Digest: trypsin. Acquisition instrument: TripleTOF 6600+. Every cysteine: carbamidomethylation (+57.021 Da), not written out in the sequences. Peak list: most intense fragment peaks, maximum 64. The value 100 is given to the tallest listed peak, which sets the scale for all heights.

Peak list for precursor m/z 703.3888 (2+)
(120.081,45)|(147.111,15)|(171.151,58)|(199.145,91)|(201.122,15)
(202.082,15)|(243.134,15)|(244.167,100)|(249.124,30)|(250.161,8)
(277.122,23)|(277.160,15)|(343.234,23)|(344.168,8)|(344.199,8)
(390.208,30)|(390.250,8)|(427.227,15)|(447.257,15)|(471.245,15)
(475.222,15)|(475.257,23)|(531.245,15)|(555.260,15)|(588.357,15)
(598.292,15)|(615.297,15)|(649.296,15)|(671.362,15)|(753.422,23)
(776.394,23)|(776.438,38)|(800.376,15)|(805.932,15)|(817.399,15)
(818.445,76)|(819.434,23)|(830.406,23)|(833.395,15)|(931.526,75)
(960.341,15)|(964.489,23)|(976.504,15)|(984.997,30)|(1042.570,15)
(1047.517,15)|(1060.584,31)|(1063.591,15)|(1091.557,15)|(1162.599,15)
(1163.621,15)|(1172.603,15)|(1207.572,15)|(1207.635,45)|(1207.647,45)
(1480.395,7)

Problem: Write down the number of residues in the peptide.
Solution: It contains 12 residues.

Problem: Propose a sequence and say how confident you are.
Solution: VVFELFNDVVPK, 99%

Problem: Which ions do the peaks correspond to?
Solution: 120.081 [imm. F], 147.111 [y1], 171.151 [a2], 199.145 [b2], 243.134 [internal-EL], 244.167 [y2], 343.234 [y3], 475.257 [b4], 671.362 [y6], 818.445 [y7], 931.526 [y8], 964.489 [b8], 1042.570 [y9-H2O], 1060.584 [y9], 1162.599 [b10], 1207.635 [y10]

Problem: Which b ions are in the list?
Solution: b2, b4, b8 and b10.

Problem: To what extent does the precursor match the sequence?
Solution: The calculated m/z equals 703.3899; accordingly, the error equals -1.6 ppm.

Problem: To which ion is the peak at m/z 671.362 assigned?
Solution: m/z 671.362 is due to y6, that is, the last 6 residues (NDVVPK), charge 1+.

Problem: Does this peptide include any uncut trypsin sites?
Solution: Zero missed sites.